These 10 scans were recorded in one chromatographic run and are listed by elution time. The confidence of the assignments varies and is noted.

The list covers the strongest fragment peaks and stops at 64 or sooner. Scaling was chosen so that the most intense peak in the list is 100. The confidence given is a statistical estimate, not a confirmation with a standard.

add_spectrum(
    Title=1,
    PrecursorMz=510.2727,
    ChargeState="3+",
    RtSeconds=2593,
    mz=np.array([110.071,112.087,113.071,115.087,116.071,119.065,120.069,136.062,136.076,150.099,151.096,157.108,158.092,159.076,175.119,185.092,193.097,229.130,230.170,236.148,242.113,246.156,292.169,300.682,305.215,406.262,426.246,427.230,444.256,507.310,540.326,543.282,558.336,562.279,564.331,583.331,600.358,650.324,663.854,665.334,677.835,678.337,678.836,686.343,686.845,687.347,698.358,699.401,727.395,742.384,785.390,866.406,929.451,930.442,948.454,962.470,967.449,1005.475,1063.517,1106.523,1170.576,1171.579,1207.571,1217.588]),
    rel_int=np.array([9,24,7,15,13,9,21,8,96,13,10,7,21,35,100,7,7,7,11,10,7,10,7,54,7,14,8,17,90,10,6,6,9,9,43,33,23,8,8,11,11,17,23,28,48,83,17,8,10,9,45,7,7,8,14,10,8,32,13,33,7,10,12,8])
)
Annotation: y1 +R 175.119; y2 +A 246.156; y4 +PT 444.256; y5 +R 600.358; y5 2+ 300.682; y10 2+ 562.279; b1 +[+304.2071]-T 406.262; b2 +T 507.310; b3 +G 564.331; b4 +Y 727.395; b6 +SD 929.451; b7 2+ +R 543.282; y1-H2O 157.108; y1-NH3 158.092; y2-NH3 229.130; y4-H2O 426.246; y4-NH3 427.230; y5-NH3 583.331; y5-NH3 2+ 292.169; y6-NH3 698.358; y7-NH3 785.390; y8-NH3 948.454; y9-NH3 1005.475; y10-NH3 1106.523; a4 699.401; int. TG 159.076; imm R-NH3 112.087; imm Y 136.076; tag ion 305.215
Suggested sequence: [+304.2071]-TTGYSDRPTAR
Certainty: 0.99
Lower-ranked matches: -
Share of listed intensity explained: 62%; Backbone bonds with an ion: 8 of 10; Source protein: ADP-ribosylation factor GTPase-activating protein 3 (ARFGAP3, Q9NP61); Protein's organism: Homo sapiens; Precursor neutral mass: 1527.796 Da

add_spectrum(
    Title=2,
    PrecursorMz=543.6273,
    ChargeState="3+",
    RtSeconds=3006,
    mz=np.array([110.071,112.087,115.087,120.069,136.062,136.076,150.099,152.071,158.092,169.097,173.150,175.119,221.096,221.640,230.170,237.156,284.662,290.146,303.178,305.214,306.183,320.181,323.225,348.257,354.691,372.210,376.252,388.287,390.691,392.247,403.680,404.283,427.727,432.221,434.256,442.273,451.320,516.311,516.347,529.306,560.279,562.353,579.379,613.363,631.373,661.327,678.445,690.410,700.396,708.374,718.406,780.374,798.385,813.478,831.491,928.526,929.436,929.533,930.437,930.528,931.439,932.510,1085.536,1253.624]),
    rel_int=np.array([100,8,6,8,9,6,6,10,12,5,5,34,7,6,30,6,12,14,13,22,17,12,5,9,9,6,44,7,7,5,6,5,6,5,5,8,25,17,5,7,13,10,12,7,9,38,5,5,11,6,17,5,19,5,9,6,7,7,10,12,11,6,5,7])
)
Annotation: y1 +R 175.119; y3 +AG 303.178; y4 +E 432.221; y5 +Q 560.279; y6 +T 661.327; y7 +H 798.385; y10 +SSL 1085.536; y12 +PA 1253.624; b1 +[+304.2071]-A 376.252; b4 +PAS 631.373; b5 +S 718.406; b6 +L 831.491; y1-NH3 158.092; y7-H2O 780.374; y7-H2O 2+ 390.691; b4-H2O 613.363; b5-H2O 700.396; b6-H2O 813.478; a1 348.257; a3 516.347; a5 690.410; int. PA 169.097; imm H 110.071; imm R-NH3 112.087; tag ion 305.214
Suggested sequence: [+304.2071]-APASSLHTQEAGR
Certainty: 0.99
Lower-ranked matches: -
Share of listed intensity explained: 54%; Backbone bonds with an ion: 10 of 12; Source protein: Supervillin (SVIL, O95425); Protein's organism: Homo sapiens; Precursor neutral mass: 1627.860 Da

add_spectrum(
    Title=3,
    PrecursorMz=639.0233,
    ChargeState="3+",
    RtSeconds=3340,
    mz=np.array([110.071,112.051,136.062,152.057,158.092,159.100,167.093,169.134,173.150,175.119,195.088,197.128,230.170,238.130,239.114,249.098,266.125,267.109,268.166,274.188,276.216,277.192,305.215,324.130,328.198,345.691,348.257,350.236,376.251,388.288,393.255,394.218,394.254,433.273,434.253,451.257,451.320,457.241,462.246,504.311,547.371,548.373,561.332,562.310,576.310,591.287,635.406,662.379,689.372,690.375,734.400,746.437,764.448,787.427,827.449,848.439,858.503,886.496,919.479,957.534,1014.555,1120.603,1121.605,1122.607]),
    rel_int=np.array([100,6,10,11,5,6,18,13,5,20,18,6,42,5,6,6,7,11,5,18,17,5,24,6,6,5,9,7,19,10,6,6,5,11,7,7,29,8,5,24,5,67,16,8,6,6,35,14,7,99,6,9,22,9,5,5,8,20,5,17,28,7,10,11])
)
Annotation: y1 +K[+304.2071] 451.320; y2 +P 548.373; y3 +S 635.406; y4 +E 764.448; y5 2+ +H 451.257; b1 +[+304.2071]-A 376.251; b2 +Q 504.311; b3 +G 561.332; b4 +E 690.375; b5 +P 787.427; b6 +V 886.496; b7 +A 957.534; b8 +G 1014.555; b9 2+ +H 576.310; y4-H2O 746.437; a1 348.257; a4 662.379; a6 858.503; int. GH-CO 167.093; int. PV-CO 169.134; int. GH 195.088; int. PV 197.128; int. HE-CO 239.114; int. HE-H2O 249.098; int. AGH 266.125; int. HE 267.109; int. PVA 268.166; int. GHE 324.130; int. PVAGH 462.246; int. PVAGHE 591.287; imm H 110.071; tag ion 305.215
Suggested sequence: [+304.2071]-AQGEPVAGHESPK[+304.2071]
Certainty: 0.99
Lower-ranked matches: -
Share of listed intensity explained: 70%; Backbone bonds with an ion: 12 of 12; Source protein: Protein transport protein Sec31A (SEC31A, O94979); Protein's organism: Homo sapiens; Precursor neutral mass: 1914.048 Da

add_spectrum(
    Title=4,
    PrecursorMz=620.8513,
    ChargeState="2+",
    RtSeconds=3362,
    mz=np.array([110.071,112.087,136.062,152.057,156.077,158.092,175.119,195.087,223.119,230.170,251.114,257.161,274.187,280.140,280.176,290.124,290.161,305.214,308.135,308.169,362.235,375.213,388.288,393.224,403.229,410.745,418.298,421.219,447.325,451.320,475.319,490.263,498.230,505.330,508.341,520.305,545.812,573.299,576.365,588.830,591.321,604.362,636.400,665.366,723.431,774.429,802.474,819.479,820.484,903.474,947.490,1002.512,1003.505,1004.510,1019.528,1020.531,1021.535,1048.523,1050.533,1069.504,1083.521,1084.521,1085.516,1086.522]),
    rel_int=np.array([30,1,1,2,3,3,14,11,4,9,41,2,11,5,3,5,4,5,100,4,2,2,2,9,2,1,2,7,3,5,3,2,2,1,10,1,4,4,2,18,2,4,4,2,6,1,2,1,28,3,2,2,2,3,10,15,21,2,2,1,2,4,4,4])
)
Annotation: y1 +K[+304.2071] 451.320; y2 +G 508.341; y3 +Q 636.400; y4 +S 723.431; y5 +P 820.484; y5 2+ 410.745; b2 +[+42.0106]-AH 251.114; b3 +G 308.135; b4 +I 421.219; y5-H2O 802.474; b3-H2O 290.124; a2 223.119; a3 280.140; a4 393.224; int. HG 195.087; int. HGI 308.169; imm H 110.071; tag ion 305.214
Suggested sequence: [+42.0106]-AHGIPSQGK[+304.2071]
Certainty: 0.99
Lower-ranked matches: -
Share of listed intensity explained: 59%; Backbone bonds with an ion: 7 of 8; Source protein: Metallophosphoesterase MPPED2 (MPPED2, Q15777); Protein's organism: Homo sapiens; Precursor neutral mass: 1239.688 Da

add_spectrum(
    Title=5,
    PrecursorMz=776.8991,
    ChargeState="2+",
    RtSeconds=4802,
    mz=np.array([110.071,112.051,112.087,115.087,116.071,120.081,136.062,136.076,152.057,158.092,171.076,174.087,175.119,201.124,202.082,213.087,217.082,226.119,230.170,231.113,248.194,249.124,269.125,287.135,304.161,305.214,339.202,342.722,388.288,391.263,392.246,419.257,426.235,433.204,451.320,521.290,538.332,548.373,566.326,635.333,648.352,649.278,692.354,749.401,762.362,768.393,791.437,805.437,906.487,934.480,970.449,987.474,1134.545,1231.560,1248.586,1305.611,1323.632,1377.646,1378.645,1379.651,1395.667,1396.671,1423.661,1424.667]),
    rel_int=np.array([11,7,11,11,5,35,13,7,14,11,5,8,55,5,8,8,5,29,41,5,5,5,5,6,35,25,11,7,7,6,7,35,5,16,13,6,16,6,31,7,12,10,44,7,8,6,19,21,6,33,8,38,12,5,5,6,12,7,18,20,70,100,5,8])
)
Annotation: y1 +R 175.119; y2 +E 304.161; y3 +E 433.204; y5 +SE 649.278; y6 +L 762.362; y8 +PQ 987.474; y9 +F 1134.545; b1 +[+304.2071]-N 419.257; b2 +F 566.326; b4 +PQ 791.437; y1-NH3 158.092; y2-NH3 287.135; y8-NH3 970.449; a1 391.263; a2 538.332; precursor-NH3 2+ 768.393; int. PQL 339.202; int. PQLS 426.235; imm R-NH3 112.087; imm F 120.081; tag ion 305.214
Suggested sequence: [+304.2071]-NFPQLSEEER
Certainty: 0.99
Lower-ranked matches: -
Share of listed intensity explained: 39%; Backbone bonds with an ion: 7 of 9; Source protein: Transmembrane protein 41B (TMEM41B, Q5BJD5); Protein's organism: Homo sapiens; Precursor neutral mass: 1551.784 Da

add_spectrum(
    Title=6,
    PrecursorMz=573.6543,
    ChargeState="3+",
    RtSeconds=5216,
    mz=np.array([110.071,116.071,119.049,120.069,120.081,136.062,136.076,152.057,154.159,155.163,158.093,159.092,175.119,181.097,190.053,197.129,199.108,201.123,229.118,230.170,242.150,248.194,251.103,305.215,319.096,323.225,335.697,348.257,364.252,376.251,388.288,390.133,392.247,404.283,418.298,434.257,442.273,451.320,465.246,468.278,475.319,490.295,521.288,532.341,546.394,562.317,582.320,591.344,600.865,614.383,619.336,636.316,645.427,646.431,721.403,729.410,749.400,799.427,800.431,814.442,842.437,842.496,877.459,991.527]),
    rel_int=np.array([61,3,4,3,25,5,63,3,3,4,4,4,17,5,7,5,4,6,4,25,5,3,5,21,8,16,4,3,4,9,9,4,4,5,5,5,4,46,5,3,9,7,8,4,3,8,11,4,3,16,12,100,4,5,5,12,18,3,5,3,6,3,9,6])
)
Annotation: y1 +K[+304.2071] 451.320; y2 +Y 614.383; y3 +D 729.410; y4 +L 842.496; b1 +[+304.2071]-S 392.247; b2 +E 521.288; b3 +D 636.316; b4 +I 749.400; b5 +Q 877.459; a1 364.252; a4 721.403; int. DI-CO 201.123; int. DI 229.118; int. IQ 242.150; imm Y 136.076; tag ion 305.215
Suggested sequence: [+304.2071]-SEDIQLDYK[+304.2071]
Certainty: 0.99
Lower-ranked matches: -
Share of listed intensity explained: 47%; Backbone bonds with an ion: 8 of 8; Source protein: Matrix remodeling-associated protein 8 (MXRA8, Q9BRK3); Protein's organism: Homo sapiens; Precursor neutral mass: 1717.941 Da

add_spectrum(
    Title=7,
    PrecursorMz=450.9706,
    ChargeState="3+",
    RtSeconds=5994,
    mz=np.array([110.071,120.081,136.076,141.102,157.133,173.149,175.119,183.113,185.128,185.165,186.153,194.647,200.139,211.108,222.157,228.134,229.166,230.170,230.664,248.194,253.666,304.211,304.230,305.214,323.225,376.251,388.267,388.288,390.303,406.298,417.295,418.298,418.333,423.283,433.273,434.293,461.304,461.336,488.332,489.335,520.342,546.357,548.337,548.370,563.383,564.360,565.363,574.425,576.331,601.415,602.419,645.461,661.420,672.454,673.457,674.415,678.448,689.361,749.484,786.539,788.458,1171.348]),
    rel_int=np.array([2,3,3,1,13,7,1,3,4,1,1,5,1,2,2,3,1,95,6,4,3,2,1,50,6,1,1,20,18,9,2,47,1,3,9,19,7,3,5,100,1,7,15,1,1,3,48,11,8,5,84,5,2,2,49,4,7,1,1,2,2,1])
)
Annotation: y2 +NK[+304.2071] 565.363; y3 +L 678.448; y4 +A 749.484; b1 +[+304.2071]-L 418.298; b2 +A 489.335; b3 +L 602.419; b4 +A 673.457; b5 +L 786.539; y1-NH3 434.293; y2-NH3 548.337; y3-NH3 661.420; a1 390.303; a2 461.336; a3 574.425; a4 645.461; int. AL-CO 157.133; int. AL 185.128; int. LN-CO 200.139; int. LN 228.134; tag ion 305.214
Suggested sequence: [+304.2071]-LALALNK[+304.2071]
Certainty: 0.60
Lower-ranked matches: [+304.2071]-IALALNK[+304.2071] (0.35)
The I/L forms fit the peaks equally well.
Precursor neutral mass: 1349.890 Da

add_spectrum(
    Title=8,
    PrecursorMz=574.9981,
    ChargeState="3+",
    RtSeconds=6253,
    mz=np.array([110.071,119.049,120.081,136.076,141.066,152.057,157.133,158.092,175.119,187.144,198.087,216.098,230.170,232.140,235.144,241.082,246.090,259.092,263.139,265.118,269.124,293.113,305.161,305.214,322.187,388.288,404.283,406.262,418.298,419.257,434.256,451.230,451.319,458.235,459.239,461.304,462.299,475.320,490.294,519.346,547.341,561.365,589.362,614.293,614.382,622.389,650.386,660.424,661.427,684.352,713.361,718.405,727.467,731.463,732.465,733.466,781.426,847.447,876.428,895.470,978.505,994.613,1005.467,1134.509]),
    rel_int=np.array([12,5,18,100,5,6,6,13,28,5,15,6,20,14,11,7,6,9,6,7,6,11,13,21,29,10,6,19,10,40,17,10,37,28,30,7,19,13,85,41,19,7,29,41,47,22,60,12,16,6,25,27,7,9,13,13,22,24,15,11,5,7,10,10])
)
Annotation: y1 +K[+304.2071] 451.319; y2 +Y 614.382; y3 +L 727.467; b1 +[+304.2071]-T 406.262; b2 +L 519.346; b3 +M 650.386; b4 +M 781.426; b5 +N 895.470; b6-H2O 978.505; a3 622.389; imm Y 136.076; tag ion 305.214
Suggested sequence: [+304.2071]-TLMMNTLYK[+304.2071]
Certainty: 0.99
Lower-ranked matches: -
Share of listed intensity explained: 32%; Backbone bonds with an ion: 8 of 8; Source protein: Inner nuclear membrane protein Man1 (LEMD3, Q9Y2U8); Protein's organism: Homo sapiens; Precursor neutral mass: 1721.972 Da
Probably mixed in: [+304.2071]-NAVEEYVYEFR [z=3] - y1 175.119; y2 322.187; y3 451.230; b2 490.294; b3 589.362; y4 614.293; y5 713.361; b4 718.405; b5 847.447; y6 876.428; y7 1005.467; y8 1134.509

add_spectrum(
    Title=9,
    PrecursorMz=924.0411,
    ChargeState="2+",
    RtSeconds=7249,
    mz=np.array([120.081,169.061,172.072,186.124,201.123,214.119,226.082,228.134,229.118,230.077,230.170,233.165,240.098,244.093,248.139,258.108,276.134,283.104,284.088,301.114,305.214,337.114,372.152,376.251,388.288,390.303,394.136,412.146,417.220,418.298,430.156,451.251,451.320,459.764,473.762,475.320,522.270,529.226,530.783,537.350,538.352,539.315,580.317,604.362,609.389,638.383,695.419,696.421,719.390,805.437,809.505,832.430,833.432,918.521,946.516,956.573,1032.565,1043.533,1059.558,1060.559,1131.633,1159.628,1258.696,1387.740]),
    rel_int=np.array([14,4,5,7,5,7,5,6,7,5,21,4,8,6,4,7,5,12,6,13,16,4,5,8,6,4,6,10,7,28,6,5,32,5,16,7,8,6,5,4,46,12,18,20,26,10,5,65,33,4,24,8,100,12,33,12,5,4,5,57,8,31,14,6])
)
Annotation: y1 +K[+304.2071] 451.320; b1 +[+304.2071]-A 376.251; b2 +Y 539.315; b3 +V 638.383; imm F 120.081; tag ion 305.214
Suggested sequence: [+304.2071]-AYVPALQMAFK[+304.2071]
Certainty: 0.90
Lower-ranked matches: -
Share of listed intensity explained: 10%; Backbone bonds with an ion: 4 of 10; Source protein: DNA-dependent protein kinase catalytic subunit (PRKDC, P78527); Protein's organism: Homo sapiens; Precursor neutral mass: 1846.068 Da
Probably mixed in: [+304.2071]-LGEDNINVVEGNEQFISASK[+304.2071] [z=3] - b2 475.320; y2 538.352; b3 604.362; y3 609.389; y4 696.421; b4 719.390; y5 809.505; b5 833.432; b6 946.516; y6 956.573; b7 1060.559; b8 1159.628; b9 1258.696; b10 1387.740

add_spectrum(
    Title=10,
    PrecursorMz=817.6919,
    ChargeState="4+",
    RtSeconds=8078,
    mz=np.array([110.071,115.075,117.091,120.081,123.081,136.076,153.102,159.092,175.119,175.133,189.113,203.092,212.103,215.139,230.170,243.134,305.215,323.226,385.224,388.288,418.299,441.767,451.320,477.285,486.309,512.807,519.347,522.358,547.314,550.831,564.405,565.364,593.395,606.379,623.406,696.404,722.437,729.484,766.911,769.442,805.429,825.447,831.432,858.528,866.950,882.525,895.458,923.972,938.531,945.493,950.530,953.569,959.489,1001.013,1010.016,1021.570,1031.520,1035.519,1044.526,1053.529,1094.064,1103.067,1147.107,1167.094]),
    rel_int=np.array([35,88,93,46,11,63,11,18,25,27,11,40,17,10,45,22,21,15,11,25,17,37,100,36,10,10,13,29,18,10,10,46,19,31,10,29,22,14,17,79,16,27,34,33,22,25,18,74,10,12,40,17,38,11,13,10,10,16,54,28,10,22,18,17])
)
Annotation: y1 +K[+304.2071] 451.320; y2 +A 522.358; y3 +A 593.395; y4 +E 722.437; y6 +PM 950.530; y7 +A 1021.570; b3 +[+304.2071]-TSL 606.379; b4 +Y 769.442; b5 +L 882.525; b6 +A 953.569; imm F 120.081; imm Y 136.076; tag ion 305.215
Suggested sequence: [+304.2071]-TSLYLAASASAEFFADIALAPMEAAK[+304.2071]
Certainty: 0.90
Lower-ranked matches: -
Share of listed intensity explained: 28%; Backbone bonds with an ion: 10 of 25; Source protein: Solute carrier family 25 member 3 (SLC25A3, Q00325); Protein's organism: Homo sapiens; Precursor neutral mass: 3266.738 Da
Probably mixed in: [+304.2071]-ELEEISERLEEAGGATSVQIEMNK[+304.2071] [z=4] - y2 565.364; y3 696.404; b4 805.429; y4 825.447; y5 938.531

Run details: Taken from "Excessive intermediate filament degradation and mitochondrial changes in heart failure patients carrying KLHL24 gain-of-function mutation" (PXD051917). Species of origin: Homo sapiens. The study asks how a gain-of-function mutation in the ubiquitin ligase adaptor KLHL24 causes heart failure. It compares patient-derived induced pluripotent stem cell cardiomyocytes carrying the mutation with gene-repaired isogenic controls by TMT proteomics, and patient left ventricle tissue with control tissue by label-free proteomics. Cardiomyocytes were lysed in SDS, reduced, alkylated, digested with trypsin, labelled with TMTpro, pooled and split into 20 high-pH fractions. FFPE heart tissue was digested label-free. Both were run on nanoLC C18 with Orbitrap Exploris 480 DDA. Digestion protease: trypsin. Precursors were fragmented using HCD; instrument: Orbitrap Exploris 480.